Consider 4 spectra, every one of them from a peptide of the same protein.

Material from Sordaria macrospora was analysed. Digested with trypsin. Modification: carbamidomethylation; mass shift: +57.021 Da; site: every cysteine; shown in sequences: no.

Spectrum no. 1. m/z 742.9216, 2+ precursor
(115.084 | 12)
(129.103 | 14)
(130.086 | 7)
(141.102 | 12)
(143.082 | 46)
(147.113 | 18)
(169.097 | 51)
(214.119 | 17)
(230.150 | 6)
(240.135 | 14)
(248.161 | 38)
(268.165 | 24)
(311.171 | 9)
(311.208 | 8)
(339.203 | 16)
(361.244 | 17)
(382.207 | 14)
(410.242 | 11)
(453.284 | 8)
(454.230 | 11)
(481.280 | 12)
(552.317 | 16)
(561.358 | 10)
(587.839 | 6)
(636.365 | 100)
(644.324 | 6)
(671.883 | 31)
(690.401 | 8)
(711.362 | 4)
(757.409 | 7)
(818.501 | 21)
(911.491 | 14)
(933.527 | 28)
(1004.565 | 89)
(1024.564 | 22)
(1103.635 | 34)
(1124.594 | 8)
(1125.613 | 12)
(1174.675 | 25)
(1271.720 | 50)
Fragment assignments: 115.084 -> a2, 129.103 -> y1-H2O, 130.086 -> y1-NH3, 141.102 -> int(AP-CO), 143.082 -> b2, 147.113 -> y1, 169.097 -> int(AP), 214.119 -> b3, 230.150 -> y2-H2O, 240.135 -> int(AAP), 248.161 -> y2, 268.165 -> int(PAV), 311.171 -> b4, 339.203 -> int(APAV), 361.244 -> y3, 382.207 -> b5, 453.284 -> a6, 454.230 -> b10-NH3++, 481.280 -> b6, 552.317 -> b7, 561.358 -> y5, 587.839 -> y11++, 636.365 -> y12++, 671.883 -> y13++, 690.401 -> y6, 818.501 -> y7, 933.527 -> y8, 1004.565 -> y9, 1103.635 -> y10, 1124.594 -> b12, 1174.675 -> y11, 1271.720 -> y12
Ranking:
1) AAAPAVADKETVLTK, probability 99%

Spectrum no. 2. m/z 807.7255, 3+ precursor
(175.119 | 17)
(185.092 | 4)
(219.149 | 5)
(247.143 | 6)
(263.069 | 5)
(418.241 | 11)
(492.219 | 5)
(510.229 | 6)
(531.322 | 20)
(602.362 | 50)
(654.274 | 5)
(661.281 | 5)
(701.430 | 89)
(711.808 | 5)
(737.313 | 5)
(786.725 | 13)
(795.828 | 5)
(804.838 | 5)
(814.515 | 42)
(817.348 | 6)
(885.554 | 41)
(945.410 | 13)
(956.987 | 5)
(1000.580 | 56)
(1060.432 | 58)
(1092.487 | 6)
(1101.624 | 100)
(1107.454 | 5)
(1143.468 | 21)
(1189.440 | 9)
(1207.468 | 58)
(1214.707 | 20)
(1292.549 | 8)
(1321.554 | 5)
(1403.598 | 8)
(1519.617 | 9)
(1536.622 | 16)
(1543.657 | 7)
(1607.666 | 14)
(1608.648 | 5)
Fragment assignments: 175.119 -> y1, 185.092 -> b2, 263.069 -> int(DM[+15.9949]), 418.241 -> y3, 492.219 -> b5-H2O, 510.229 -> b5, 531.322 -> y4, 602.362 -> y5, 701.430 -> y6, 795.828 -> b15-NH3++, 814.515 -> y7, 817.348 -> b8, 885.554 -> y8, 945.410 -> b9, 1000.580 -> y9, 1060.432 -> b10, 1101.624 -> y10, 1143.468 -> b11-CH4SO, 1207.468 -> b11, 1214.707 -> y11, 1403.598 -> b13-H2O, 1536.622 -> b14, 1543.657 -> b15-CH4SO, 1607.666 -> b15
Ranking:
1) SPSTHGSYQDM[+15.9949]ITDAIVALKDR, probability 99%

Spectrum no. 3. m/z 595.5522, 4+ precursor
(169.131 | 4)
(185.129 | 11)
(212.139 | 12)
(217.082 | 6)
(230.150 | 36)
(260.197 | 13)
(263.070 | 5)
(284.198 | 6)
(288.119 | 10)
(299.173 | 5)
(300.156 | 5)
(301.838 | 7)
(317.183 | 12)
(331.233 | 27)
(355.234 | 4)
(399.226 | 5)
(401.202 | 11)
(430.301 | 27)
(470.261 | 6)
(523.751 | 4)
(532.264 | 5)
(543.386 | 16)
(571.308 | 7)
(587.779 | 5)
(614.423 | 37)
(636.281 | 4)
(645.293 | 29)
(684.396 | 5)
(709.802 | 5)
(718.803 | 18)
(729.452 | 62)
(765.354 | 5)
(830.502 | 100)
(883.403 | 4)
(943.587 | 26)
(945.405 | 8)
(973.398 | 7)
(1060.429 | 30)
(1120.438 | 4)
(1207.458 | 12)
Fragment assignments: 185.129 -> int(AI), 212.139 -> b2-H2O, 217.082 -> int(TD), 230.150 -> b2, 260.197 -> y2, 263.070 -> int(DM[+15.9949]), 284.198 -> int(AIV), 288.119 -> int(TDA), 299.173 -> b3-H2O, 300.156 -> b3-NH3, 317.183 -> b3, 331.233 -> y3, 355.234 -> int(AIVA), 399.226 -> int(DAIV), 401.202 -> int(ITDA), 430.301 -> y4, 523.751 -> b10++, 543.386 -> y5, 587.779 -> b11++, 614.423 -> y6, 636.281 -> b12-H2O++, 645.293 -> b12++, 709.802 -> b13-H2O++, 718.803 -> b13++, 729.452 -> y7, 830.502 -> y8, 883.403 -> b16++, 943.587 -> y9
Ranking:
1) TKSPSTHGSYQDM[+15.9949]ITDAIVALK, probability 99%

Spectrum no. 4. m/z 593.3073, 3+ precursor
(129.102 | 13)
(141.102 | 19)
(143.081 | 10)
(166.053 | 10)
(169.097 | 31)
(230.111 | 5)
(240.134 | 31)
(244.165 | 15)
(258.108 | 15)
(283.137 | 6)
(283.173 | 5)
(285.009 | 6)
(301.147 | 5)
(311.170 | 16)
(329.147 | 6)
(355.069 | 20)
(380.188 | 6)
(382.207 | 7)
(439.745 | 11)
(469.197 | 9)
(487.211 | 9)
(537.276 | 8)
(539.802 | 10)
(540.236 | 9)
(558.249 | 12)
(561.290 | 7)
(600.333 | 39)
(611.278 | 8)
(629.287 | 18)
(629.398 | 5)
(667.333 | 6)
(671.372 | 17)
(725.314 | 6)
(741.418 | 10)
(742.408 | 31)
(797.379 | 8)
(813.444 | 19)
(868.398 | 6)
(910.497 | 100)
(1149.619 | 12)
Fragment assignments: 129.102 -> y1-H2O, 141.102 -> int(AP-CO), 143.081 -> b2, 169.097 -> int(AP), 230.111 -> a3, 240.134 -> int(AAP), 244.165 -> y2, 258.108 -> b3, 311.170 -> int(AAAP), 329.147 -> b4, 487.211 -> b6, 540.236 -> b7-H2O, 558.249 -> b7, 600.333 -> y6, 611.278 -> b8-H2O, 629.287 -> b8, 671.372 -> y7, 742.408 -> y8, 797.379 -> b10, 813.444 -> y9, 910.497 -> y10, 1149.619 -> y13
Ranking:
1) AADASAAAPAAPAAAPTSAPK, probability 99%

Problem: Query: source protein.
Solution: Histone H1 (SMACR_05926, A0A8S8ZTV5).

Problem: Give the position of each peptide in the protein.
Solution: AADASAAAPAAPAAAPTSAPK (11-31), TKSPSTHGSYQDMITDAIVALK (32-53), SPSTHGSYQDMITDAIVALKDR (34-55), AAAPAVADKETVLTK (186-200).

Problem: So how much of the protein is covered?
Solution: Of 241 residues, they cover 60 (25%).